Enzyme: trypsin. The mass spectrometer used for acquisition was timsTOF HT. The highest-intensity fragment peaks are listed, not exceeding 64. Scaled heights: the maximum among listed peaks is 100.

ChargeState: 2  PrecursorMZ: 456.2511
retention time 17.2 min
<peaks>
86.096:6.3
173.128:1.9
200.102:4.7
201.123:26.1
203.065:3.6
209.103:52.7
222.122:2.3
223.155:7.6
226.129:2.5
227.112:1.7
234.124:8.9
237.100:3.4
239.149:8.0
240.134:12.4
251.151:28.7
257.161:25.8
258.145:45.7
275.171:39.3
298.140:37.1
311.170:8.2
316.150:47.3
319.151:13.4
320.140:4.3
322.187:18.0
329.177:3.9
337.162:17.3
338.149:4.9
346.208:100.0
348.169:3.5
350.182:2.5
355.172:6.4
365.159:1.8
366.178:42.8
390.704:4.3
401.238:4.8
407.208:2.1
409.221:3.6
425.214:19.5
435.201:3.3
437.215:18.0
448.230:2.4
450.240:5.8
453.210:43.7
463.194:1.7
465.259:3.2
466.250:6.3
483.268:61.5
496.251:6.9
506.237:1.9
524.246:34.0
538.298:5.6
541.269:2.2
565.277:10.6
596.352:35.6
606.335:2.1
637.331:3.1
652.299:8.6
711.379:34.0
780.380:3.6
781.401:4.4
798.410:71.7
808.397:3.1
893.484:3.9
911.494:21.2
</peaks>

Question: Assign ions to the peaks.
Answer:
86.096  immonium L/I
173.128  a2
200.102  int AQ
201.123  b2
203.065  int SD
209.103  int HA
223.155  int LH-CO
251.151  int LH
257.161  y2-H2O
258.145  y2-NH3
275.171  y2
298.140  b3-H2O
316.150  b3
322.187  int LHA
337.162  int HAQ
346.208  y3
366.178  int DLH
390.704  y7-H2O++
437.215  int DLHA
453.210  int SDLH
465.259  y4-H2O
483.268  y4
596.352  y5
637.331  b6
711.379  y6
798.410  y7
911.494  p

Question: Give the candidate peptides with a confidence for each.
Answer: LSDLHAQK (99%)

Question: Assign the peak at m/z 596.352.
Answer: You are looking at y5 at m/z 596.352, which corresponds to the last 5 residues (LHAQK), charge 1+.

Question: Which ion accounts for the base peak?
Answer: Identity of m/z 346.208: y3 - the last 3 residues (AQK), charge 1+.

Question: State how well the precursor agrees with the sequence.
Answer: That is an error of +0.5 ppm, since the calculated m/z is 456.2509.